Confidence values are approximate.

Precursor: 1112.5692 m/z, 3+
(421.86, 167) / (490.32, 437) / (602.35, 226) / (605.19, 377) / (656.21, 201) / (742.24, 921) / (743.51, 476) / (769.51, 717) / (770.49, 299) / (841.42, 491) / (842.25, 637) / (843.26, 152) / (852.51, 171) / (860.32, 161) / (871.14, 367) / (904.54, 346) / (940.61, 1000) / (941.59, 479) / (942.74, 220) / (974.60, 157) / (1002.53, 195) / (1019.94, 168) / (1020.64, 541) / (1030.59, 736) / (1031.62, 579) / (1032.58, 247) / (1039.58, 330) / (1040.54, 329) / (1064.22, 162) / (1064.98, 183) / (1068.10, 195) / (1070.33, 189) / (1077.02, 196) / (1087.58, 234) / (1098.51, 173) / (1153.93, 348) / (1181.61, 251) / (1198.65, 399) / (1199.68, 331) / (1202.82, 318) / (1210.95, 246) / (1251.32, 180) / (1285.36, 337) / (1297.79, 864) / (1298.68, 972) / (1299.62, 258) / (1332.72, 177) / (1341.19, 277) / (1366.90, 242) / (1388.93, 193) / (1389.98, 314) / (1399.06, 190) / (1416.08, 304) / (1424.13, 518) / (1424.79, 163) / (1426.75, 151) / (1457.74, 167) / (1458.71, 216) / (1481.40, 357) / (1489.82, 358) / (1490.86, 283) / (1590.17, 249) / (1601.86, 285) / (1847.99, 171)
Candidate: (+229.16)-QGQIITC(+57.02)PAVC(+57.02)NFQTGEYVVVHDNK(+229.16), probability 0.99
Monoisotopic mass: 3334.6844 Da
Mass error: +0.4 ppm
Matched intensity: 51%
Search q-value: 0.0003
Protein: Nucleolar protein 11 (NOL11, Q9H8H0)
Residues: 61-85
Taxon: Homo sapiens
Measured neutral mass: 3334.686 Da
Residues whose order the peaks leave open: Q1-I5, T6-C7, P8-V10, N12-F13, T15-E17, N24-K25
Annotated peaks: y2 (490.32), y3 (605.19), y4 (742.24), b5 (769.51), b5 M+1 (770.49), y5 (841.42), b6-18 (852.51), b13(2+) (860.32), y6 (940.61), y6 M+1 (941.59), b15(2+) or y23(3+) (974.60), a7 (1002.53), y15(2+) (1019.94), b7 (1030.59), b7 M+1 (1031.62), y7 (1039.58), y18(2+) (1153.93), b9-17 (1181.61), b9 or b19(2+) (1198.65), y8 (1202.82), b21(2+) or b10 (1297.79), y10 or y22-17(2+) (1388.93), b23(2+) (1424.13), b11 (1457.74), y11 (1489.82), y11 M+1 (1490.86)

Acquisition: The sample comes from Homo sapiens. Sample conditions: material: cell line lysate. Protein digestion was performed with trypsin. Spectra were recorded on Orbitrap Fusion using CID fragmentation. Fragment m/z values are accurate only to about 0.5.